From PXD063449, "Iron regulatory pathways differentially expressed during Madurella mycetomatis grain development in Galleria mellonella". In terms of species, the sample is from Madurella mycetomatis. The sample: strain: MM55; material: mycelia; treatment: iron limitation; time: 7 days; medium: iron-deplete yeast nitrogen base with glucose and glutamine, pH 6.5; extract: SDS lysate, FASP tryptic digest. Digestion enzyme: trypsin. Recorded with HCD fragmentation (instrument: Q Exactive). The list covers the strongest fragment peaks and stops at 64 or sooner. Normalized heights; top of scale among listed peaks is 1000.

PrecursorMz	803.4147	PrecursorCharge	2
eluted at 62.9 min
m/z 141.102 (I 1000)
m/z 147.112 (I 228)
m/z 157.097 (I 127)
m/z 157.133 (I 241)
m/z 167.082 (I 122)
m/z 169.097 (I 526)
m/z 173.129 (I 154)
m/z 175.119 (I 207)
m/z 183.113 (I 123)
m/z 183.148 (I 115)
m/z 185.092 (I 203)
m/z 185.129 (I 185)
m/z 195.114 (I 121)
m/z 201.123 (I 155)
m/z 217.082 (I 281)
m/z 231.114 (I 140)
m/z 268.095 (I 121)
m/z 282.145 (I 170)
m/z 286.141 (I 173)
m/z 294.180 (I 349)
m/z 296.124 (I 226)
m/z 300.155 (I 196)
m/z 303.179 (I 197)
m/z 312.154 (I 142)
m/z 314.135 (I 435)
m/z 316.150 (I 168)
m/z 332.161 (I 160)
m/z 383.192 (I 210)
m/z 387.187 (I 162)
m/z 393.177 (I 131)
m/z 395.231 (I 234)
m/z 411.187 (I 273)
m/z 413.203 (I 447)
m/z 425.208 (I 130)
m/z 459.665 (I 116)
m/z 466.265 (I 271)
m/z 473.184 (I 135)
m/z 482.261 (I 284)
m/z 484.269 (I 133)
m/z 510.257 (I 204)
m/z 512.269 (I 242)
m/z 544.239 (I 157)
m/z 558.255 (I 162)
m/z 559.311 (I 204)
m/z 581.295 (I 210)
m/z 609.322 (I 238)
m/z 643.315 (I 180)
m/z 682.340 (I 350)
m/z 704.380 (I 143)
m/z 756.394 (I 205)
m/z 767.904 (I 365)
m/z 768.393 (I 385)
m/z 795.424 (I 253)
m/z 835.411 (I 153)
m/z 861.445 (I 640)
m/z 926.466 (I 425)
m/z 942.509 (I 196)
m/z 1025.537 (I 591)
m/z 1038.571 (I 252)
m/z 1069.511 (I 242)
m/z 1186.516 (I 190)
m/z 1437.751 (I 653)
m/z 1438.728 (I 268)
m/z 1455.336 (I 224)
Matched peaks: {"y1 +K": 147.112, "y2 +F": 294.180, "y3 +T": 395.231, "y4 +A": 466.265, "y6 +TD": 682.340, "y7 +L": 795.424, "y8 +M": 926.466, "y13": 1437.751, "y14++ +P": 767.904, "b2 +AP": 169.097, "b6": 581.295, "b10": 1025.537, "a2": 141.102, "internal PPS": 282.145, "internal PSE-H2O": 296.124, "internal PSE": 314.135, "internal SEV": 316.150, "internal PPSE": 411.187, "internal PSEV": 413.203, "internal PPSEV": 510.257, "internal PSEVV": 512.269, "internal PPSEVV": 609.322, "internal PSEVVM": 643.315}
Leading candidate: APPSEVVMLTDATFK (prob. 99%)
Mods: none; Theoretical neutral mass: 1604.8120 Da; Precursor mass error: +1.8 ppm; Cleavages seen: 11 of 14; Species: Madurella mycetomatis; Stretches of unproven order: P3-V6